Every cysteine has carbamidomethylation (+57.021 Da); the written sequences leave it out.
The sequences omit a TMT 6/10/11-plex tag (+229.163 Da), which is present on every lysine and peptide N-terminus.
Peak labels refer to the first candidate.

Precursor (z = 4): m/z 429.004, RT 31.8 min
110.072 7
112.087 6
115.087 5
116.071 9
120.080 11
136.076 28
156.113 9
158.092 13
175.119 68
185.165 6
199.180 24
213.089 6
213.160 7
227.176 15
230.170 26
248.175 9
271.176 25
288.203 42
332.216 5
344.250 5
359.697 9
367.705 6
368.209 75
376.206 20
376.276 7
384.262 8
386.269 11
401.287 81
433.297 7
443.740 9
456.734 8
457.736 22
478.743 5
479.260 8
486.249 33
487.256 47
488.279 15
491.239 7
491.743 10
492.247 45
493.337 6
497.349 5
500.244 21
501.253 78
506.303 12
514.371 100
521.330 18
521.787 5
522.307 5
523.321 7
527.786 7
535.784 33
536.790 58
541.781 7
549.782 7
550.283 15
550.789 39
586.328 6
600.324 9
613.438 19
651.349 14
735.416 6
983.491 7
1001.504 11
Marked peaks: 110.072 [H immonium], 112.087 [R-NH3 immonium], 136.076 [Y immonium], 158.092 [y1-NH3], 175.119 [y1], 185.165 [internal-VL-CO], 199.180 [internal-LL-CO], 213.160 [internal-VL], 227.176 [internal-LL], 230.170 [cleaved tag], 271.176 [y2-NH3], 288.203 [y2], 376.206 [b4^2+], 384.262 [y3-NH3], 386.269 [b1], 401.287 [y3], 457.736 [b5^2+], 492.247 [b6-H2O^2+], 497.349 [y4-NH3], 501.253 [b6^2+], 506.303 [b2-NH3], 514.371 [y4], 541.781 [b7-H2O^2+], 550.789 [b7^2+], 600.324 [b8^2+], 613.438 [y5], 983.491 [b6-H2O], 1001.504 [b6]
Sequence: RHP[Oxidation]DYSVVLLLR [65%]
Precursor neutral mass: 1711.987 Da

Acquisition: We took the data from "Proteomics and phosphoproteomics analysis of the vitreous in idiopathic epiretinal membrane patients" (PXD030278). The analysed material came from Homo sapiens. Sample conditions: material: vitreous humor. Proteins were subjected to digestion with trypsin. Mass spectrometer: Orbitrap Exploris 480. Fragmentation method: HCD.